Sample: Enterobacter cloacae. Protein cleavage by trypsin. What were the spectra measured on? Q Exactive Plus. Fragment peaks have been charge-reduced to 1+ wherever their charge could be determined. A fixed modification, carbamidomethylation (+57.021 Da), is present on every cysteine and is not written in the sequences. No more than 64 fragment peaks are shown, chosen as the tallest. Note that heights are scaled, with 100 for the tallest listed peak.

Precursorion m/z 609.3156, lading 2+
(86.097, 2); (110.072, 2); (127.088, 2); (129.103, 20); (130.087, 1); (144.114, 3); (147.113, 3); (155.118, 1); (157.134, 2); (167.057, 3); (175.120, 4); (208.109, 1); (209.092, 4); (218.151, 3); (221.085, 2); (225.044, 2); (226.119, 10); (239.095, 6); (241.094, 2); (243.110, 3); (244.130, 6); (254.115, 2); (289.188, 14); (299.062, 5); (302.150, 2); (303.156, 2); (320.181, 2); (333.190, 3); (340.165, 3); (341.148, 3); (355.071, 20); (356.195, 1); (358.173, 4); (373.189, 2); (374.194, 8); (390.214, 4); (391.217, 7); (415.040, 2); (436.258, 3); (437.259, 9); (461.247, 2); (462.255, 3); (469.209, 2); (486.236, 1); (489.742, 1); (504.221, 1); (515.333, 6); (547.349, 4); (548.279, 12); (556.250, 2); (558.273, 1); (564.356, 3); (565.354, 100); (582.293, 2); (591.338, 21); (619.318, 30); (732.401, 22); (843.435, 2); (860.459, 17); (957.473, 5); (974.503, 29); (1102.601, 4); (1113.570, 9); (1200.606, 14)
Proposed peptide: DKNQLASQSAR (confidence 99%)
PTMs: none; Explained intensity: 35%; Organism: Enterobacter cloacae
Annotated peaks:
(86.097, 2) immonium L/I; (110.072, 2) unassigned; (127.088, 2) unassigned; (129.103, 20) unassigned; (130.087, 1) unassigned; (144.114, 3) unassigned; (147.113, 3) unassigned; (155.118, 1) unassigned; (157.134, 2) unassigned; (167.057, 3) unassigned; (175.120, 4) y_1; (208.109, 1) unassigned; (209.092, 4) unassigned; (218.151, 3) unassigned; (221.085, 2) unassigned; (225.044, 2) unassigned; (226.119, 10) b_2-18; (239.095, 6) unassigned; (241.094, 2) unassigned; (243.110, 3) unassigned; (244.130, 6) b_2; (254.115, 2) unassigned; (289.188, 14) unassigned; (299.062, 5) unassigned; (302.150, 2) unassigned; (303.156, 2) unassigned; (320.181, 2) unassigned; (333.190, 3) y_3; (340.165, 3) b_3-18; (341.148, 3) b_3-17; (355.071, 20) unassigned; (356.195, 1) int NQL; (358.173, 4) b_3; (373.189, 2) unassigned; (374.194, 8) unassigned; (390.214, 4) unassigned; (391.217, 7) unassigned; (415.040, 2) unassigned; (436.258, 3) unassigned; (437.259, 9) unassigned; (461.247, 2) y_4; (462.255, 3) unassigned; (469.209, 2) b_4-17; (486.236, 1) b_4; (489.742, 1) unassigned; (504.221, 1) unassigned; (515.333, 6) unassigned; (547.349, 4) unassigned; (548.279, 12) y_5; (556.250, 2) unassigned; (558.273, 1) unassigned; (564.356, 3) unassigned; (565.354, 100) unassigned; (582.293, 2) b_5-17; (591.338, 21) unassigned; (619.318, 30) y_6; (732.401, 22) y_7; (843.435, 2) y_8-17; (860.459, 17) y_8; (957.473, 5) y_9-17; (974.503, 29) y_9; (1102.601, 4) y_10; (1113.570, 9) unassigned; (1200.606, 14) unassigned